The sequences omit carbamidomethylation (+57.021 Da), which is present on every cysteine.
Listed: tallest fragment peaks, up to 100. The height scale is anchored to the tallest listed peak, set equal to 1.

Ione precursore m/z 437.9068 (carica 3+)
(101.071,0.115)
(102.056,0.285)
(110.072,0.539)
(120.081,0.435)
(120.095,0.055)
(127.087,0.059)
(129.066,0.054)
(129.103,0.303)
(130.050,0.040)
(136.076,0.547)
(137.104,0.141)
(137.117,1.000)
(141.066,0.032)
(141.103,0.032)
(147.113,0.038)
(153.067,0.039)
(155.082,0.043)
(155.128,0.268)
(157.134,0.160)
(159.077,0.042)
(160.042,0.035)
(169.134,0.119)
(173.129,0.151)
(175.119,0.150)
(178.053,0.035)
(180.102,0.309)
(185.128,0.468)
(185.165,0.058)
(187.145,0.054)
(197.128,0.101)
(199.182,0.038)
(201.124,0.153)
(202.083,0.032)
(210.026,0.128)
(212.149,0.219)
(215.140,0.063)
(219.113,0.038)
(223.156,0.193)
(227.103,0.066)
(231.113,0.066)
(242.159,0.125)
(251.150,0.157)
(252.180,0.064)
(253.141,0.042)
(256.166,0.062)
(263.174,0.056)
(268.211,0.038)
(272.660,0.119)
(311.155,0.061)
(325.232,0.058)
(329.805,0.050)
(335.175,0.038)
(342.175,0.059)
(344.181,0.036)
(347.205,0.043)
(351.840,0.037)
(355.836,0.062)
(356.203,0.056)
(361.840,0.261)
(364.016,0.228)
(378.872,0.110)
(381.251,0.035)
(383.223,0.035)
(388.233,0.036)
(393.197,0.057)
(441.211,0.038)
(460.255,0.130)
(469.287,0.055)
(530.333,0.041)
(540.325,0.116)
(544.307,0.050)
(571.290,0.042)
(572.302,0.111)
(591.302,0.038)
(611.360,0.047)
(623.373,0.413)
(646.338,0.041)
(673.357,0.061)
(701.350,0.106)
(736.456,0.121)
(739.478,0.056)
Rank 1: LR(+10)EYEAALNSK(+8)
How sure: probable
Elemental formula: C44[13C]12H92N10[15N]6O19
Calculated mass: 1310.6949 Da
Mass error: +2.8 ppm
Matched intensity: 29%
Cleavages seen: 7 of 10
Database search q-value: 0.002
Order not shown by the fragments: L1-Y4
Fragment assignments: 137.12 y1-H2O+ | 136.08 Imm-Y | 102.06 Imm-E | 155.13 y1+ | 242.16 y2+ | 540.33 y5+ | 572.30 b4+ | 701.35 b5+ | 673.36 a5+ | 342.18 b5-H2O++ | 263.17 b2-NH3+ | 356.20 y3+ | 469.29 y4+ | 611.36 y6+ | 591.30 y10-NH3++ | 381.25 a3+

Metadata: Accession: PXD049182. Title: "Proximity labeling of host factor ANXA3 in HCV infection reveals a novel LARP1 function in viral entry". Sample conditions: organism: Homo sapiens; hepatitis C virus; strain: Huh7.5; material: cell lysate streptavidin pull-down; extract: biotinylated proteins, streptavidin enrichment, in-gel trypsin digest. Enzyme: trypsin. Fragment spectra were generated by HCD and measured on Q Exactive.